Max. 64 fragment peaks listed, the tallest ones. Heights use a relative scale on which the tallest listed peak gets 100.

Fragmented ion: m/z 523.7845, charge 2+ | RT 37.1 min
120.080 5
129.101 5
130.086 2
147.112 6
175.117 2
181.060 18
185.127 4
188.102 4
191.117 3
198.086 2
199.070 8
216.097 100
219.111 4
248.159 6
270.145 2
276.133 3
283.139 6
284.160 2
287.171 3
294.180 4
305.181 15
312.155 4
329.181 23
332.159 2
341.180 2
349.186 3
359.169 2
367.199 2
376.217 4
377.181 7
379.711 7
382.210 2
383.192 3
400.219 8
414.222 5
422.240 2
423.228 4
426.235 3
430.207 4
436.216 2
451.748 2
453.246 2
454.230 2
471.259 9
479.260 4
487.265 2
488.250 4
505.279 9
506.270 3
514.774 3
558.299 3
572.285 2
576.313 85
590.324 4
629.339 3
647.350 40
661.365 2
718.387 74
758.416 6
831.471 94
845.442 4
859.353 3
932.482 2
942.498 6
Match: SQLAAPGQFK
Probability correct: 0.99
Mods: none
Formula: C47H75N13O14
Precursor error: -1.1 ppm
Matched intensity: 78%
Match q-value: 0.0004
Neutral mass: 1045.554 Da
Stretches of unproven order: S1-Q2
Fragment annotation:
- 147.11: y1
- 294.18: y2
- 422.24: y3
- 479.26: y4
- 576.31: y5
- 647.35: y6
- 718.39: y7
- 831.47: y8
- 216.10: b2
- 329.18: b3
- 400.22: b4
- 471.26: b5
- 129.10: y1-H2O
- 130.09: y1-NH3
- 942.50: y9-NH3
- 198.09: b2-H2O
- 199.07: b2-NH3
- 312.16: b3-NH3
- 382.21: b4-H2O
- 383.19: b4-NH3
- 453.25: b5-H2O
- 454.23: b5-NH3
- 188.10: a2
- 514.77: p-H2O^2
- 185.13: internal LA
- 276.13: internal QF
- 283.14: internal PGQ
- 430.21: internal PGQF
- 120.08: imm F

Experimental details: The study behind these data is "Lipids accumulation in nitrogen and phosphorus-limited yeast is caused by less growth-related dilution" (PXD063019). The study covers Yarrowia lipolytica and Rhodotorula toruloides. Sample details: strain: IFO0880; material: cells; method: label-free data-dependent acquisition, Orbitrap Fusion Lumos. Protease: trypsin. Ion dissociation was performed by HCD.